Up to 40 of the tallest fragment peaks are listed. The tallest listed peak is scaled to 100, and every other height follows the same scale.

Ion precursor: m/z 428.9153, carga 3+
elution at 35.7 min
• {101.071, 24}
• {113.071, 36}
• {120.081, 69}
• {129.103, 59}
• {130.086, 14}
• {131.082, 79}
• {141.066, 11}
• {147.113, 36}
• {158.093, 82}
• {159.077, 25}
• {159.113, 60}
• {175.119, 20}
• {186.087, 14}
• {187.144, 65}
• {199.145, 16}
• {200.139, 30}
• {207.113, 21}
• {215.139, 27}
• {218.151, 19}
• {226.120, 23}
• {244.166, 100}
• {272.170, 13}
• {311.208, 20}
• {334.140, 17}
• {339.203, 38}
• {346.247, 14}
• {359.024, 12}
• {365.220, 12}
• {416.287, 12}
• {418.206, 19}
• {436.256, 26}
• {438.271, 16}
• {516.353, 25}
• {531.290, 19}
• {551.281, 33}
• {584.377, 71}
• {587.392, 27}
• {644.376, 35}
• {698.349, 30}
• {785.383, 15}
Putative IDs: {"[+57.0215]-GAGDLNLAGIAKK": "30%"}
Measured neutral mass: 1283.724 Da
Peaks accounted for:
mz,ion
158.093,a2+
129.103,y1-H2O+
147.113,y1+
698.349,b7+
587.392,y6+
516.353,y5+
346.247,y3+
130.086,y1-NH3+
186.087,b2+

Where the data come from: This one is from Streptomyces peucetius subsp. caesius. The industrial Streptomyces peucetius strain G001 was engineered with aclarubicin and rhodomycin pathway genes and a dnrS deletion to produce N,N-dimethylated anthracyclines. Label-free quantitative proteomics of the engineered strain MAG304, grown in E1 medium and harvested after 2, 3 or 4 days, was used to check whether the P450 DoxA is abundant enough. Peptides were produced with trypsin as the protease. Measured on Q Exactive HF (HCD).